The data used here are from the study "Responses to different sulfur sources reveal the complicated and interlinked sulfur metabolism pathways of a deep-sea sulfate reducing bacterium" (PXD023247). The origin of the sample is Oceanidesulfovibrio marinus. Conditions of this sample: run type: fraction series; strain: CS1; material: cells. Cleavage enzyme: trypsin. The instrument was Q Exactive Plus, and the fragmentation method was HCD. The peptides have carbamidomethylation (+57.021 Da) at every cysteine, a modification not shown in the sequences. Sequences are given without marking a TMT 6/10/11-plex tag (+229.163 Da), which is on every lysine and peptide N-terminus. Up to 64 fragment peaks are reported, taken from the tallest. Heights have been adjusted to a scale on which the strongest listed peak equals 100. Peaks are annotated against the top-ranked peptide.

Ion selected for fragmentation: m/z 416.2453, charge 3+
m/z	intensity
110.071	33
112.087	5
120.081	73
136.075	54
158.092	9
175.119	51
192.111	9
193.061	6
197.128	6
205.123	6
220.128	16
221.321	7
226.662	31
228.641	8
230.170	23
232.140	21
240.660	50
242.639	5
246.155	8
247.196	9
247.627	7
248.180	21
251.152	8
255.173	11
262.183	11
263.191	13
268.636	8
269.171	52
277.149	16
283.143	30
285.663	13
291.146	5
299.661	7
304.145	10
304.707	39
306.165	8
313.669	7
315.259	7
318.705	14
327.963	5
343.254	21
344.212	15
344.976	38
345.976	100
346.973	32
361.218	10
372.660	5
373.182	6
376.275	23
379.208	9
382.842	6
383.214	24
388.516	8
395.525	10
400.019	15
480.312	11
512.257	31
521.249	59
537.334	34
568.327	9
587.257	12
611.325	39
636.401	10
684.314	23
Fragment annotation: H immonium (110.071) | R-NH3 immonium (112.087) | y1-NH3 (158.092) | y1 (175.119) | y3++ (192.111) | cleaved tag (230.170) | b2++ (240.660) | y2 (246.155) | y4-H2O++ (247.627) | b3++ (269.171) | y5++ (306.165) | a1 (315.259) | b4++ (318.705) | b1 (343.254) | y3 (383.214) | b2 (480.312) | y4 (512.257) | b3 (537.334) | y5 (611.325) | b4 (636.401)
Rank 1: LHGVVEHAR
Confidence: secure
Chemical formula: C52[13C]4H92N17[15N]O14; Calculated monoisotopic mass: 1245.7145 Da; Mass error: -0.3 ppm; Intensity explained: 35%; Bonds covered: 8 of 8; Stretches of unproven order: none